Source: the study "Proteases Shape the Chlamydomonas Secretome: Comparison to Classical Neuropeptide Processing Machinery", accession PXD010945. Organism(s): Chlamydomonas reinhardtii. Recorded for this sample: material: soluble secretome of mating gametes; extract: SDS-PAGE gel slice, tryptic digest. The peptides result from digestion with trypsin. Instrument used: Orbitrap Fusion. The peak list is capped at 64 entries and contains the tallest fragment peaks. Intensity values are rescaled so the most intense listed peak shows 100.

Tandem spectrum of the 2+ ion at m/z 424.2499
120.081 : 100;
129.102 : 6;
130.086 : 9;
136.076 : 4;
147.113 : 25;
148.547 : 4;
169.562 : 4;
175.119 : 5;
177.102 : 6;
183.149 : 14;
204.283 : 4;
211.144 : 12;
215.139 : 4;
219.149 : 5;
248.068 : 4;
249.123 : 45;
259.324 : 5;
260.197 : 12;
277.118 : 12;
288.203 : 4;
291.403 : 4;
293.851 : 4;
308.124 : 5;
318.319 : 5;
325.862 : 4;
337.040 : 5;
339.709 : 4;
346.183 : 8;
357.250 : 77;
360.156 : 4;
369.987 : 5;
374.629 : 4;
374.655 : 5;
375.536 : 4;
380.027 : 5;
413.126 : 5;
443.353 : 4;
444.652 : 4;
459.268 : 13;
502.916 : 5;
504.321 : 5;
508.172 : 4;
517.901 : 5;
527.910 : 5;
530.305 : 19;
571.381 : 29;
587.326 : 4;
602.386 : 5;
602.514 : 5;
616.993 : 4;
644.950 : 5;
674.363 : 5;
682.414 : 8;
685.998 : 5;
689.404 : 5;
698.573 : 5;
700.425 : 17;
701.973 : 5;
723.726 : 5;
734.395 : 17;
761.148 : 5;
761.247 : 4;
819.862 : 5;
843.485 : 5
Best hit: FETLPLK
Confidence: 0.99
Also possible: n/a
Mods: none
Molecular formula: C41H66N8O11
Monoisotopic mass: 846.4851 Da
Precursor error: +0.2 ppm
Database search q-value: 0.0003
Protein match: DUF7912 domain-containing protein (CHLRE_06g290150v5, A0A2K3DQ84)
Taxon: Chlamydomonas reinhardtii
Observed mass: 846.485 Da
Residues the ladder does not order: T3-L4
Peaks accounted for: 120.081 F immonium, 129.102 y1-H2O, 130.086 y1-NH3, 147.113 y1, 183.149 LP-CO internal, 211.144 LP internal, 215.139 TL internal, 249.123 a2, 260.197 y2, 277.118 b2, 357.250 y3, 360.156 b3-H2O, 571.381 y5, 682.414 y6-H2O, 700.425 y6